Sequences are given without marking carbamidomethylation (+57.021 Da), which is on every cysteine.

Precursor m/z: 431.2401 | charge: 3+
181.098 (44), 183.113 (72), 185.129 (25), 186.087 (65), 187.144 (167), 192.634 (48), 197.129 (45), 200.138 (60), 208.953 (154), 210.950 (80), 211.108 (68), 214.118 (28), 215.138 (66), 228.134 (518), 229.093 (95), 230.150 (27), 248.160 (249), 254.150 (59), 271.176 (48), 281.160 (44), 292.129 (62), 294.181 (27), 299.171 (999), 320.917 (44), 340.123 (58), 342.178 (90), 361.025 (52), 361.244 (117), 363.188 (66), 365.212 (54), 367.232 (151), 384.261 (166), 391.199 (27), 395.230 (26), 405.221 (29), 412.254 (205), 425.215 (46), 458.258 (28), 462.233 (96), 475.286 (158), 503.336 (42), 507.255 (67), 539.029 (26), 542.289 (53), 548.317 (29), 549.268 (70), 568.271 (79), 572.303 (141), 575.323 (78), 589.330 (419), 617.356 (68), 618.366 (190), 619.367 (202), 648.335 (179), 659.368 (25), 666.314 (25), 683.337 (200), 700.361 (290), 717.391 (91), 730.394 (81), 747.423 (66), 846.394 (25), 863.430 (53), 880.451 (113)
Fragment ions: 248.160 y_2 +TK | 361.244 y_3 +L | 475.286 y_4 +N | 589.330 y_5 +N | 717.391 y_6 +Q | 880.451 y_7 +Y | 228.134 b_2 +LN | 299.171 b_3 +A | 412.254 b_4 +I | 575.323 b_5 +Y | 230.150 y_2-H2O | 458.258 y_4-NH3 | 572.303 y_5-NH3 | 700.361 y_6-NH3 | 863.430 y_7-NH3 | 211.108 b_2-NH3 | 281.160 b_3-H2O | 395.230 b_4-NH3 | 200.138 a_2 | 271.176 a_3 | 384.261 a_4 | 185.129 internal AI | 186.087 internal NA | 187.144 internal LT-CO | 197.129 internal LT-H2O | 215.138 internal LT | 229.093 internal NN | 292.129 internal YQ | 342.178 internal NNL | 462.233 internal NAIY
Interpretation: LNAIYQNNLTK, probability 0.99
PTMs: none; Elemental formula: C57H94N16O18; Precursor error: +4.1 ppm; Backbone bonds with an ion: 8 of 10; Source protein: Glutathione reductase, mitochondrial (GSR, P00390); Protein positions: 154-164; Measured neutral mass: 1290.698 Da; Residues the ladder does not order: L1-N2, T10-K11

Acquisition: The biological source of the sample is Homo sapiens. Conditions of this sample: material: exosomes (extracellular vesicles) from AML blasts; clinical group: acute myeloid leukemia; method: LC-MS/MS, Q Exactive. The sample was digested using trypsin. Peptides were fragmented with HCD.